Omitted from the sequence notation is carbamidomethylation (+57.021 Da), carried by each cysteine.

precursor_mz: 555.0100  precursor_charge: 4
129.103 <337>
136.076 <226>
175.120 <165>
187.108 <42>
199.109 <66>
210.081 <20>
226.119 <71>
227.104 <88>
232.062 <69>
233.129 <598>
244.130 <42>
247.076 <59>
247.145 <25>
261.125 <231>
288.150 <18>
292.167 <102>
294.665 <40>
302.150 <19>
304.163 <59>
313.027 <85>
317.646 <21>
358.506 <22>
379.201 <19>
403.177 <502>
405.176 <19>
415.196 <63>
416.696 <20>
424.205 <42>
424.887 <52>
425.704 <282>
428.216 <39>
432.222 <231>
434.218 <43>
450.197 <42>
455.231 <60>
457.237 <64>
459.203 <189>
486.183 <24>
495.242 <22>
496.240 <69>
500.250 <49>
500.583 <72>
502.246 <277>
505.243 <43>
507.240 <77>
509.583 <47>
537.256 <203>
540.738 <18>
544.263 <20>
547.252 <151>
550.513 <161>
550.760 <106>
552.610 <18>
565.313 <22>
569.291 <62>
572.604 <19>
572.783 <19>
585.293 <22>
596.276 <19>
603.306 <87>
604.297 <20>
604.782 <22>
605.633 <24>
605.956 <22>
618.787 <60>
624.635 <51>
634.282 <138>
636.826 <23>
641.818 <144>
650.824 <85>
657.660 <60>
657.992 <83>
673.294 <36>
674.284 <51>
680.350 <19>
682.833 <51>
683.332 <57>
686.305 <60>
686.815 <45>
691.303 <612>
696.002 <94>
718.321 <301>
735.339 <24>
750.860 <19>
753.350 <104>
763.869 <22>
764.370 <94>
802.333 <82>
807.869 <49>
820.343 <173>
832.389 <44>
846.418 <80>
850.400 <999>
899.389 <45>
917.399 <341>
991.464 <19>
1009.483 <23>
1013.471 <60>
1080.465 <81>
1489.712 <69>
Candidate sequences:
1. RMDVTDKYKYPEGSDQER (90%)
Elemental formula: C93H145N27O34S; Source protein: Protein-glutamine gamma-glutamyltransferase E (TGM3, Q08188); Protein positions: 433-450; Species: Homo sapiens
Explained peaks: 136.076 = Y immonium, 175.120 = y1, 199.109 = int PE-CO, 227.104 = int PE, 233.129 = int YP-CO, 244.130 = int DK, 247.076 = int MD, 261.125 = int YP, 288.150 = b2, 292.167 = int KY, 302.150 = b5++, 304.163 = y2, 317.646 = y5++, 403.177 = b3, 415.196 = y3-NH3, 432.222 = y3, 434.218 = b10+++, 450.197 = y8-H2O++, 455.231 = int YKY, 459.203 = y8++, 486.183 = int PEGSD, 496.240 = b8-H2O++, 500.583 = y12+++, 502.246 = b4, 505.243 = b8++, 509.583 = b12+++, 540.738 = y9++, 547.252 = y4, 550.513 = prec-H2O++++, 550.760 = prec-NH3++++, 569.291 = b9++, 572.604 = y14+++, 604.782 = y10++, 634.282 = y5, 641.818 = b10-H2O++, 650.824 = b10++, 673.294 = y6-H2O, 691.303 = y6, 718.321 = b6, 763.869 = b12++, 802.333 = y7-H2O, 807.869 = y13++, 820.343 = y7, 846.418 = b7, 899.389 = y8-H2O, 917.399 = y8, 991.464 = b8-H2O, 1009.483 = b8, 1080.465 = y9

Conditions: Source species: Homo sapiens. Precursor fragmentation: HCD.